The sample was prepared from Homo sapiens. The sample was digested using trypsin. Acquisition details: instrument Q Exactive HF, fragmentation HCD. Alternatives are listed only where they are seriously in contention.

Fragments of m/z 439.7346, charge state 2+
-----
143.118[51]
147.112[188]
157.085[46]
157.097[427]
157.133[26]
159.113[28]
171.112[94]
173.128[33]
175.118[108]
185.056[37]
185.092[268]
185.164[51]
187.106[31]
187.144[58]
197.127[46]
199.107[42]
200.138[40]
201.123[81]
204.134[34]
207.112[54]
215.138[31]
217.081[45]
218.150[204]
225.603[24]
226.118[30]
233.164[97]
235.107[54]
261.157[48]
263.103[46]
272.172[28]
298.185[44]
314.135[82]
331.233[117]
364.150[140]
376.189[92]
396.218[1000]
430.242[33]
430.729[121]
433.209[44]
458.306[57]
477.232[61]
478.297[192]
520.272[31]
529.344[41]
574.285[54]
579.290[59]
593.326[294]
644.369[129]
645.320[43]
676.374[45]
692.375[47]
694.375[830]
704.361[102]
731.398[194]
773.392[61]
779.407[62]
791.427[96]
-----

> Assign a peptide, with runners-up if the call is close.
SPTDFLAK (prob. 0.99)

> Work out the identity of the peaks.
y1 147.112, a2 157.097, internal PT-CO 171.112, b2 185.092, internal PT 199.107, y2-H2O 200.138, y2-NH3 201.123, internal TD 217.081, y2 218.150, internal FL-CO 233.164, internal DF-CO 235.107, internal FL 261.157, internal DF 263.103, internal PTD 314.135, y3 331.233, internal TDF 364.150, y7++ 396.218, precursor-H2O++ 430.729, internal TDFL 477.232, y4 478.297, internal PTDFL 574.285, y5 593.326, internal PTDFLA 645.320, y6 694.375, y7 791.427

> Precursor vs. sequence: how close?
Theoretical m/z 439.7345; mass error +0.1 ppm.

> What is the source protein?
Leucine-rich PPR motif-containing protein, mitochondrial (LRPPRC, P42704), residues 180 to 187.

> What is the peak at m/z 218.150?
For m/z 218.150, the assignment is y2: the last 2 residues (AK), charge 1+.